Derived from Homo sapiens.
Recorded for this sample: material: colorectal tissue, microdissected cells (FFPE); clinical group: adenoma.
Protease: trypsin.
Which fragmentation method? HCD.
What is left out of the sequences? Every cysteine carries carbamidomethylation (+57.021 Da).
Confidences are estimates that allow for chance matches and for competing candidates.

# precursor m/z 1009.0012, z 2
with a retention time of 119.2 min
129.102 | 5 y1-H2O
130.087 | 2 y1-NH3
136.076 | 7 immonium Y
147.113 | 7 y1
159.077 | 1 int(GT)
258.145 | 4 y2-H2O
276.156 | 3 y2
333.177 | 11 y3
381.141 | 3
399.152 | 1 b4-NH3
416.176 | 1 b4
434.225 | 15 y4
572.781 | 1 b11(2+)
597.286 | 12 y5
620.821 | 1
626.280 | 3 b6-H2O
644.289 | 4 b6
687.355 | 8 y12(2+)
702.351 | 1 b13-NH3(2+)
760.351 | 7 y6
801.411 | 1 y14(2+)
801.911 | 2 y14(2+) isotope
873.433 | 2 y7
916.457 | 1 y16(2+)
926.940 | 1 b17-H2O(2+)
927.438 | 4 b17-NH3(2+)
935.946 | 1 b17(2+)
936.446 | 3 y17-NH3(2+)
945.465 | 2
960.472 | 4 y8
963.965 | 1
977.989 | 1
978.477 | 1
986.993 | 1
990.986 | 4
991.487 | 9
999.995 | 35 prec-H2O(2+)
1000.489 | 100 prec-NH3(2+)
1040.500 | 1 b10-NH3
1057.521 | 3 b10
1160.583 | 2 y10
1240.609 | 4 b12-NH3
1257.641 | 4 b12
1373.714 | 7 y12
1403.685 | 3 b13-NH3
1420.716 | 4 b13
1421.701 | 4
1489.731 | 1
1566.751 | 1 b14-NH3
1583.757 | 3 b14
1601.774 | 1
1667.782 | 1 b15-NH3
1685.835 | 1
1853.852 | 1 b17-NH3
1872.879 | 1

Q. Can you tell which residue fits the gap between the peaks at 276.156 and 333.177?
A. Here the gap is 57.021, a match for glycine (G) with its residue mass of 57.021.

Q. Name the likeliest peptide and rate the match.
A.
- QGTEIDGRSISLYYTGEK (confidence 99%)

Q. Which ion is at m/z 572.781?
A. Peak at m/z 572.781, assigned b11(2+): the first 11 residues (QGTEIDGRSIS), charge 2+.

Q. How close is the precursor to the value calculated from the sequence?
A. The expected m/z is 1008.9973, making the error +3.9 ppm.

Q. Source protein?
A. Nucleolin (NCL, P19338), residues 450 to 467.

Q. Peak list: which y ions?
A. y1, y2, y3, y4, y5, y6, y7, y8, y10, y12, y14 and y16.